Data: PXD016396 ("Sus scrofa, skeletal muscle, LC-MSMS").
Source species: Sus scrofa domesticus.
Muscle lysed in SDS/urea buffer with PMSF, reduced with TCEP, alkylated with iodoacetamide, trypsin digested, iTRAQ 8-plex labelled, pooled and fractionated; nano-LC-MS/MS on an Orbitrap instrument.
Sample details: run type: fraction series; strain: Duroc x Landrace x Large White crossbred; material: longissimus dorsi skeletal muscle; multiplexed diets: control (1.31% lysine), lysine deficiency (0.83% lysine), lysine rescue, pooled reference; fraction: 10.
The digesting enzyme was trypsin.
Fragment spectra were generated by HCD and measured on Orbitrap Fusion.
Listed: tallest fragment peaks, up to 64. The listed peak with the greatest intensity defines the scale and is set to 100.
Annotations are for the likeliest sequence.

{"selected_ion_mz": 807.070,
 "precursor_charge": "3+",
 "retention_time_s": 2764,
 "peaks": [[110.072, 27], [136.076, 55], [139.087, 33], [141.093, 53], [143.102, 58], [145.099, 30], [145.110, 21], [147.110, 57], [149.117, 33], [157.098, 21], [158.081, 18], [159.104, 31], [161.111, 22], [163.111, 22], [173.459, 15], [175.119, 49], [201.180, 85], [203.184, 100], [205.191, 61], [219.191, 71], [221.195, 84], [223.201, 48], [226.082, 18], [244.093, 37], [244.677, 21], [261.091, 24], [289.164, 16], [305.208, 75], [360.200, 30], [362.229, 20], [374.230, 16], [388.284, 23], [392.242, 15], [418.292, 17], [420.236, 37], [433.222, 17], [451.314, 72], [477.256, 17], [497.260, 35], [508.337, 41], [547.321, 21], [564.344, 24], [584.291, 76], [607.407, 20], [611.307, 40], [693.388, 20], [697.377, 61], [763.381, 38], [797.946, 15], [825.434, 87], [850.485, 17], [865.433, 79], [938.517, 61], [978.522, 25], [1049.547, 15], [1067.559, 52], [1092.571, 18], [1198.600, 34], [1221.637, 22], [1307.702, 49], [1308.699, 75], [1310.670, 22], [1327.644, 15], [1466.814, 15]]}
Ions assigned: 825.434: y7; 865.433: b5; 584.291: y5; 697.377: y6; 938.517: y8; 1067.559: y9; 175.119: y1; 611.307: b8²⁺; 497.260: y4; 1198.600: y10; 360.200: y3; 110.072: Imm-H; 978.522: b6; 564.344: b2; 547.321: b2-NH3; 693.388: b3; 1092.571: b7; 433.222: b5²⁺; 289.164: y2; 1327.644: y11; 1049.547: y9-H2O
Sequences that fit:
1) K[iTRAQ8plex]MEGDLNEMEIQLSHANR (95%)
Modified residues: an iTRAQ 8-plex tag on K1
Backbone bonds with an ion: 15 of 17
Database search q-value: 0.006